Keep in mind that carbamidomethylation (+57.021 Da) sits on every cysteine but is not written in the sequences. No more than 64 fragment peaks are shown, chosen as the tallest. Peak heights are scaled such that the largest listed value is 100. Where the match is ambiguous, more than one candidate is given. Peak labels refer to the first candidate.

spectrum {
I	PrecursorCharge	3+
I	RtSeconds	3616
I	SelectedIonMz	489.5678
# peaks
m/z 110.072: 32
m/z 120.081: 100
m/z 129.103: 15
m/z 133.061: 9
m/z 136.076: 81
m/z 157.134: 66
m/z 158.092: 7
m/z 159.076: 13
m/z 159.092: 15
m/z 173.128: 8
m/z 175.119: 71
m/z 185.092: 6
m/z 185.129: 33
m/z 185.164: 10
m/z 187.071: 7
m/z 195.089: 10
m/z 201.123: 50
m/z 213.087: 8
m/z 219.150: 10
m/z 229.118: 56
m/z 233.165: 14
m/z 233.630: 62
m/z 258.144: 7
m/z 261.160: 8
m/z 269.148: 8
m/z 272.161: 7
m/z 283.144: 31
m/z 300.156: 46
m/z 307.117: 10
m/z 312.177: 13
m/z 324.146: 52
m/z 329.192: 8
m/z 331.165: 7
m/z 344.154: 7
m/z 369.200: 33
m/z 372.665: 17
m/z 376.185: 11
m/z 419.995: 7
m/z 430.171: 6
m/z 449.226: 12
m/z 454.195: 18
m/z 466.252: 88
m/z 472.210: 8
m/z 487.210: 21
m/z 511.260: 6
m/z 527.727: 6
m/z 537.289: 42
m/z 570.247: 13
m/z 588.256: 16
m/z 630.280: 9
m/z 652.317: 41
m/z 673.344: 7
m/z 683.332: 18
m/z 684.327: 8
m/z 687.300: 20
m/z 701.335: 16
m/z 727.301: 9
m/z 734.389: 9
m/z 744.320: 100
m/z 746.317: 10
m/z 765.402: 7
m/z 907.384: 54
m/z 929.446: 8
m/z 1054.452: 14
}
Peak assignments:
- 175.119: y1
- 312.177: y2
- 472.210: y3
- 630.280: y5
- 687.300: y6
- 344.154: y6²⁺
- 744.320: y7
- 372.665: y7²⁺
- 907.384: y8
- 454.195: y8²⁺
- 1054.452: y9
- 527.727: y9²⁺
- 185.129: b2
- 300.156: b3
- 158.092: y1-NH3
- 727.301: y7-NH3
- 157.134: a2
- 272.161: a3
- 159.076: GT internal
- 187.071: AD internal
- 201.123: DL-CO internal
- 229.118: DL internal
- 233.165: LF-CO internal
- 261.160: LF internal
- 376.185: DLF internal
- 110.072: Imm-H
- 120.081: Imm-F
- 136.076: Imm-Y
Candidate: LADLFYGGGTCHR
Reliability: 0.99
Not ruled out: none
PTMs: only the fixed ones
Formula: C64H95N19O19S
Calculated mass: 1465.6772 Da
Backbone bonds with an ion: 10 of 12
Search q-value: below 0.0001
Organism: Chlamydomonas reinhardtii
Order taken from the database: L1-A2, G9-T10
Probably co-isolated: WHYTIIDAPGHR (3+, m/z 489.25): b2 324.146, y3 369.200, y4 466.252, b3 487.210, y5 537.289, b4 588.256, y6 652.317, y7 765.402

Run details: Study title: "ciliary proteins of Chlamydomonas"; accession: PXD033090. The material is from Chlamydomonas reinhardtii. The proteins were cleaved with trypsin. Spectra from Q Exactive HF, fragmentation method HCD.